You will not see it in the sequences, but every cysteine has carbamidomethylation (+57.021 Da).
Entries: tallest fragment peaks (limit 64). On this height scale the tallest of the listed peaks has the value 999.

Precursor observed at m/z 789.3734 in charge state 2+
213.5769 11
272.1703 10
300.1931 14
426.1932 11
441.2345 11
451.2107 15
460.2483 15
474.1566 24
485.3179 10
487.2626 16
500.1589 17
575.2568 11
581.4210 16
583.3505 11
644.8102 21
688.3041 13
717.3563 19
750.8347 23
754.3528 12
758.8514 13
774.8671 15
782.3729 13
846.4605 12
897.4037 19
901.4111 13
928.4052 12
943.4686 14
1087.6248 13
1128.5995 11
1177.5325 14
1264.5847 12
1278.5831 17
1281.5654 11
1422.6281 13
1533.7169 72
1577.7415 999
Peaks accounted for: 272.1703 [y2+], 487.2626 [y4+], 717.3563 [y12++], 928.4052 [b9+], 1577.7415 [precursor+]
Proposed sequence: GSFGELALMYNTPR plus a sodium ion in place of a proton (+21.982 Da), site not determined
Confidence: possible, 40%

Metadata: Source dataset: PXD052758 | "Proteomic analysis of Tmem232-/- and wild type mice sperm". Sample species: Mus musculus. The sample: material: sperm from caudal epididymis; time: 8 weeks old; multiplexed genotypes: Tmem232 knockout and wild type. enzyme=trypsin. The mass spectrometer was timsTOF Pro. Where isotope peaks gave a fragment's charge, it was converted to its singly charged m/z.